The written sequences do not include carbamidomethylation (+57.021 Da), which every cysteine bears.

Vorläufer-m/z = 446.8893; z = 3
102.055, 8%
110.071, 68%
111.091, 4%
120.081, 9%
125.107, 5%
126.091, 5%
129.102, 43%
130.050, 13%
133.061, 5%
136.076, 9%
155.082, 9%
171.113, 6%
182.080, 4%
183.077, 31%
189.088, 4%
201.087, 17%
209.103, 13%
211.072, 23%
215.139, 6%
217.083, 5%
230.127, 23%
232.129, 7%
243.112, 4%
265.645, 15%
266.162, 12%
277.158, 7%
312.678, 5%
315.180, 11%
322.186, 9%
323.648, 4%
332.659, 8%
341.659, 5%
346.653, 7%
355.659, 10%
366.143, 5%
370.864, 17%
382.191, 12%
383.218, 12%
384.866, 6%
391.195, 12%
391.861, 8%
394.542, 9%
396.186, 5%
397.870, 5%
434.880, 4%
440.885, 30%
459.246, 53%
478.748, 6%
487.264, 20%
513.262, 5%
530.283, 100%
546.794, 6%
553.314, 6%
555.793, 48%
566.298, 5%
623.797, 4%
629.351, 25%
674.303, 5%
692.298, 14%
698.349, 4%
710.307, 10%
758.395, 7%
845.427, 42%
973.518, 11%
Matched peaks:
| m/z | ion |
|---|---|
| 322.186 | y2 |
| 459.246 | y3 |
| 230.127 | y3++ |
| 530.283 | y4 |
| 265.645 | y4++ |
| 629.351 | y5 |
| 315.180 | y5++ |
| 758.395 | y6 |
| 845.427 | y7 |
| 973.518 | y8 |
| 487.264 | y8++ |
| 555.793 | y9++ |
| 370.864 | y9+++ |
| 394.542 | y10+++ |
| 366.143 | b3 |
| 710.307 | b6 |
| 355.659 | b6++ |
| 513.262 | y4-NH3 |
| 478.748 | y8-NH3++ |
| 546.794 | y9-H2O++ |
| 211.072 | b2-H2O |
| 692.298 | b6-H2O |
| 346.653 | b6-H2O++ |
| 396.186 | b7-H2O++ |
| 130.050 | a1 |
| 201.087 | a2 |
| 440.885 | precursor-H2O+++ |
| 171.113 | int. VA |
| 189.088 | int. SE-CO |
| 209.103 | int. AH |
| 217.083 | int. SE |
| 266.162 | int. HK |
| 102.055 | Imm-E |
| 110.071 | Imm-H |
| 120.081 | Imm-F |
Rank 1: [+42.0106]-DAHKSEVAHRF
Match confidence: high, 99%
Modified residues: acetylation on the N-terminus
Molecular formula: C58H87N19O18
Calculated monoisotopic mass: 1337.6476 Da
Precursor error: -1.2 ppm
Share of listed intensity explained: 73%
From protein: Albumin (ALB, P02768)
Protein positions: 25-35
Species: Homo sapiens
Observed mass: 1337.646 Da

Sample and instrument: The sample comes from Homo sapiens. Peptides were fragmented with HCD.